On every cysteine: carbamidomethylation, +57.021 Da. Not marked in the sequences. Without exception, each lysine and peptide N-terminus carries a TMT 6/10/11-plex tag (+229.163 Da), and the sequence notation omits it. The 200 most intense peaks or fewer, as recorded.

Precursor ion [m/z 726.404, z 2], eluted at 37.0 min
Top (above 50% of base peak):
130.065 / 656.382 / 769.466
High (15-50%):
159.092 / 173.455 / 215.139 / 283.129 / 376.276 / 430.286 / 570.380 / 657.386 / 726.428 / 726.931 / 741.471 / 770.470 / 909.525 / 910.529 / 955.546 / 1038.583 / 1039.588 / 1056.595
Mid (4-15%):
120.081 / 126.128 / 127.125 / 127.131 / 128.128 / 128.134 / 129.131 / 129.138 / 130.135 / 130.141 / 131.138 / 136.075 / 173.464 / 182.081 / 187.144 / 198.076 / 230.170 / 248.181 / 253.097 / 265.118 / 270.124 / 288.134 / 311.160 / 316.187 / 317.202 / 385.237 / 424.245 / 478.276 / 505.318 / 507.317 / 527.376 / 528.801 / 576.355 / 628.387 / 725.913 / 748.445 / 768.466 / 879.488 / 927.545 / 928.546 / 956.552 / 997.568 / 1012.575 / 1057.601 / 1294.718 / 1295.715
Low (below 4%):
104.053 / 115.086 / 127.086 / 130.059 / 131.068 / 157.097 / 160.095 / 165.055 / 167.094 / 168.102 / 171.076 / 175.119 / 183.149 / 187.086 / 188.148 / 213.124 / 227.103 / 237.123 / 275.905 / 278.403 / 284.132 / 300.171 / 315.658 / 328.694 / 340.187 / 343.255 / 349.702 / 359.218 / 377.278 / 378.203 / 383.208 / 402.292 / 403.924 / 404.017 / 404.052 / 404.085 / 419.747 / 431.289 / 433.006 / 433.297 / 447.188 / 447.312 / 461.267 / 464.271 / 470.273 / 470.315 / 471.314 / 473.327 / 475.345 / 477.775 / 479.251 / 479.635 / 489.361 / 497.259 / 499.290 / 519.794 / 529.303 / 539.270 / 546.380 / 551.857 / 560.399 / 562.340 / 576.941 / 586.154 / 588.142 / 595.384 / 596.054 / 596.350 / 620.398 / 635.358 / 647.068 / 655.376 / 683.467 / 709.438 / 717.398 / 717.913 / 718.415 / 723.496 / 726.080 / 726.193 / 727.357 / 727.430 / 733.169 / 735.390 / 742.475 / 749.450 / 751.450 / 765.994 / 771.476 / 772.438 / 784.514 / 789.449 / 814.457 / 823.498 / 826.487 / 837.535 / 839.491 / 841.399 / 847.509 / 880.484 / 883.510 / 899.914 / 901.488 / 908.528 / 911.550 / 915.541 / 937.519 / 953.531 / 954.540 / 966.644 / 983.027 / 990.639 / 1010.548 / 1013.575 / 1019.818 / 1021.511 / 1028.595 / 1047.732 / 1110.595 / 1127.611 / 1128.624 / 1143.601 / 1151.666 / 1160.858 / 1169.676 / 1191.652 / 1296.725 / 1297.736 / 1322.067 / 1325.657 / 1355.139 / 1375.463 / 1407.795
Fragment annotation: y1 at 182.081, y2 at 283.129, y4 at 497.259, b1 at 317.202, b2 at 430.286, b4 at 656.382, b5 at 769.466, b6 at 955.546, b7 at 1056.595, b8 at 1169.676, y2-H2O at 265.118, y3-H2O at 378.203, y4-H2O at 479.251, b5-H2O at 751.450, b7-H2O at 1038.583, b8-H2O at 1151.666, a2 at 402.292, a4 at 628.387, a5 at 741.471, a6 at 927.545, a7 at 1028.595, precursor-H2O²⁺ at 717.398, internal TL-CO at 187.144, internal TL at 215.139, internal PE at 227.103, internal WT-H2O at 270.124, internal WT at 288.134, internal IW at 300.171, internal TLT at 316.187, internal LPE at 340.187, Imm-Y at 136.075, Imm-W at 159.092, intact tag at 230.170, tag reporter at 126.128, tag reporter at 127.125, tag reporter at 127.131, tag reporter at 128.128, tag reporter at 128.134, tag reporter at 129.131, tag reporter at 129.138, tag reporter at 130.135, tag reporter at 130.141, tag reporter at 131.138, Imm-W+i at 160.095, internal TL-CO+i at 188.148, y2+i at 284.132, b2+i at 431.289, b4+i at 657.386, a5+i at 742.475, b5+i at 770.470, b5+2i at 771.476, a6+i at 928.546, b6+i at 956.552, b7-H2O+i at 1039.588, b7+i at 1057.601
Candidates:
1. SLPEIWTLTY, probability 99%
PTMs: only the fixed ones
Theoretical neutral mass: 1450.7911 Da
Matched intensity: 51%
Neutral mass: 1450.793 Da
Order not shown by the fragments: P3-E4

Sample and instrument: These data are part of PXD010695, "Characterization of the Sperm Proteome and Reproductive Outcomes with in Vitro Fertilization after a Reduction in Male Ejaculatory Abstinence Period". Origin (species): Homo sapiens. The sample: material: sperm from semen; clinical group: normal. Protease: trypsin. Setup: Orbitrap Fusion, HCD.